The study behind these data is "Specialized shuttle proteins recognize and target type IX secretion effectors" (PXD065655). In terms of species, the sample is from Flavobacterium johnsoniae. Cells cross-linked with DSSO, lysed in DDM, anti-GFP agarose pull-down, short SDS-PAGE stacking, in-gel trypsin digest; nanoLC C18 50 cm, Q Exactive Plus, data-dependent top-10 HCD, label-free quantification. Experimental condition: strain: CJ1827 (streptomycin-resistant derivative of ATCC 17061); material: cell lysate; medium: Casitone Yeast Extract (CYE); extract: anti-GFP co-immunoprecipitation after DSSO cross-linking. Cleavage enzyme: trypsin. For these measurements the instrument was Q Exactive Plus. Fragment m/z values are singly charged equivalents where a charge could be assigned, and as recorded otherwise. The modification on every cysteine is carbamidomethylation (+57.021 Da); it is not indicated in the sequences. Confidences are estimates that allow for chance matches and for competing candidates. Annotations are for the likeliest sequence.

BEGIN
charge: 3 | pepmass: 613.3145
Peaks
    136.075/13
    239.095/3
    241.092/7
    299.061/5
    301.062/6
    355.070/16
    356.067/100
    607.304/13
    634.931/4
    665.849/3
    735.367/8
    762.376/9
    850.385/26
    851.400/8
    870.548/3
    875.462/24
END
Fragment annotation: 607.304 y6+, 735.367 y8+ +GA, 850.385 y9+ +D, 762.376 b7+, 875.462 b8+ +L, 136.075 Imm-Y
Likeliest peptide: AAYQKEALIDGASSQSAK (probable)
Modified residues: none | Molecular formula: C78H128N22O29 | Bond coverage: 5 of 17 | Source protein: Putative metalloprotease (SAMN05444388_103210, A0A1M5KTU8) | Taxon: Flavobacterium johnsoniae | Neutral mass: 1836.922 Da